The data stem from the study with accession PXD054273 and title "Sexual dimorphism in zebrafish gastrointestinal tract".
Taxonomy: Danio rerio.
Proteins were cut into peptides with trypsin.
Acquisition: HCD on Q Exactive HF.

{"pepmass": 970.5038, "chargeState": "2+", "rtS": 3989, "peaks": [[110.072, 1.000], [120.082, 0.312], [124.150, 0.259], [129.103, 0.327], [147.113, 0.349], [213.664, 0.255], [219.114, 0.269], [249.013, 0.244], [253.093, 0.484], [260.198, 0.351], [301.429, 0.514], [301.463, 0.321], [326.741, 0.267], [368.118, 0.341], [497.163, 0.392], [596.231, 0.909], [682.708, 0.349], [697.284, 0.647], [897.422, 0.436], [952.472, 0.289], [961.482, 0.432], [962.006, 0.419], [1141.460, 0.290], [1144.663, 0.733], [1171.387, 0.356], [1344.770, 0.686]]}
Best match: HDDEVTVTEDKLNALIK
Confidence: 0.99
Protein's organism: Danio rerio; Measured neutral mass: 1938.993 Da; Peptide ends: one end was not made by the enzyme
Matched peaks:
| m/z | ion |
|---|---|
| 110.072 | imm H |
| 129.103 | y1-H2O |
| 147.113 | y1 |
| 253.093 | b2 |
| 260.198 | y2 |
| 368.118 | b3 |
| 497.163 | b4 |
| 596.231 | b5 |
| 697.284 | b6 |
| 961.482 | precursor-H2O²⁺ |
| 962.006 | precursor-NH3²⁺ |
| 1141.460 | b10 |
| 1144.663 | y10 |
| 1344.770 | y12 |